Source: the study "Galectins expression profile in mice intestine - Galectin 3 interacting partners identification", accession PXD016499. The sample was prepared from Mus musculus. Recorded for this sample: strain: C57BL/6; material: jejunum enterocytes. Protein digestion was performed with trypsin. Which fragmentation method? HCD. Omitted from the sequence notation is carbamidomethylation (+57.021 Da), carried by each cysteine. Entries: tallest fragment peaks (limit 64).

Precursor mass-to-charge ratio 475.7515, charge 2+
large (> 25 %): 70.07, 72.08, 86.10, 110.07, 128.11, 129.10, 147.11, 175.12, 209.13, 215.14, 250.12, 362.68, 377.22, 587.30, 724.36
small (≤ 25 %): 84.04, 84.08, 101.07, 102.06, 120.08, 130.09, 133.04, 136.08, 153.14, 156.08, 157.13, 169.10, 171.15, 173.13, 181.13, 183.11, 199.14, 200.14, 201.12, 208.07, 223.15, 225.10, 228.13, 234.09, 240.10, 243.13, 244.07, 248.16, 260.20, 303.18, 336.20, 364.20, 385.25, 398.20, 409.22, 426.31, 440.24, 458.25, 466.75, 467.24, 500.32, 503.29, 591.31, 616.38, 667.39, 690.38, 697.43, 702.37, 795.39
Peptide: (+42.01)-IAHFHQR
Confidence: likely, 80%
Not ruled out: something else, unlikely, 20%
Neutral mass: 949.488 Da
Ion assignments: imm Q-NH3 = 84.04, imm L/I = 86.10, imm Q = 101.07, imm H = 110.07, imm F = 120.08, a1 = 128.11, y1 = 175.12, a2 = 199.14, b2-H2O = 209.13, y2 = 303.18, a3 = 336.20, y5²⁺ = 362.68, b3 = 364.20, y6²⁺ = 398.20, y3 = 440.24, p-H2O²⁺ = 466.75, p-NH3²⁺ = 467.24, y4 = 587.30, y5 = 724.36, y6 = 795.39